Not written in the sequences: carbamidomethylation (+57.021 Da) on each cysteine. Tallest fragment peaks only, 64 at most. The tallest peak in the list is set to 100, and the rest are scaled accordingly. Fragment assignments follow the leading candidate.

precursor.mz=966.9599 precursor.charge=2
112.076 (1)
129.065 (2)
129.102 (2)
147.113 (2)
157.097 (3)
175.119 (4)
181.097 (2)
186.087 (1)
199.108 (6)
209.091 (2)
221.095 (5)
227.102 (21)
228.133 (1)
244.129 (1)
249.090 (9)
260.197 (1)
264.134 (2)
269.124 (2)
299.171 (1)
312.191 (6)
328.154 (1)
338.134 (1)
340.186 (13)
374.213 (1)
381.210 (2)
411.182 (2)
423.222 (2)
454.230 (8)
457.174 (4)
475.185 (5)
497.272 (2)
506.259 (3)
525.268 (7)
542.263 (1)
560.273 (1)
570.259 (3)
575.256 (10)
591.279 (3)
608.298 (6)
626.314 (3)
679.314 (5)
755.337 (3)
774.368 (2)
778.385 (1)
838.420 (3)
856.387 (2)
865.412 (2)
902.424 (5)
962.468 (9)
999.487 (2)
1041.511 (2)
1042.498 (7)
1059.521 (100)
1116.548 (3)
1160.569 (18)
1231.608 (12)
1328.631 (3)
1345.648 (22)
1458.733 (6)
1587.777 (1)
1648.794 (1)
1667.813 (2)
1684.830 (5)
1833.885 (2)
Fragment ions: 175.12 is y1 +R, 374.21 is y3 +AQ, 679.31 is y5 +SW[Dioxidation], 778.39 is y6 +V, 865.41 is y7 +S, 962.47 is y8 +P, 1059.52 is y9 +P, 1160.57 is y10 +T, 1231.61 is y11 +A, 1345.65 is y12 +N, 1458.73 is y13 +I, 1587.78 is y14 +E, 1684.83 is y15 +P, 249.09 is b2 +M[Oxidation]T, 475.19 is b4 +PE, 575.26 is y4-NH3, 1041.51 is y9-H2O, 1042.50 is y9-NH3, 1328.63 is y12-NH3, 1667.81 is y15-NH3, 457.17 is b4-H2O, 570.26 is b5-H2O, 755.34 is b7-H2O, 856.39 is b8-H2O, 221.10 is a2, 181.10 is int TP-H2O, 186.09 is int NA, 199.11 is int TP, 209.09 is int PE-H2O, 227.10 is int PE, 228.13 is int IN, 299.17 is int INA, 340.19 is int PEI, 381.21 is int PPSV, 454.23 is int PEIN, 525.27 is int PEINA, 626.31 is int PEINAT
Proposed sequence: M[Oxidation]TPEINATPPSVSW[Dioxidation]AQR (probable, 90%)
Modifications: oxidation on M1 and dioxidation on W14; Molecular formula: C82H129N23O29S; Calculated mass: 1931.9047 Da; Precursor mass error: +0.3 ppm

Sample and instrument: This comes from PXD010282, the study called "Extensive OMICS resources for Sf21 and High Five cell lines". Organisms in this study: Spodoptera frugiperda and Trichoplusia ni. Recorded for this sample: strain: Sf21; material: cells; extract: tryptic peptides, high pH reversed-phase prefractionated; method: MaxQuant Andromeda peak list, HCD FTMS. Protease used: trypsin. Fragment m/z values are singly charged equivalents where a charge could be assigned, and as recorded otherwise.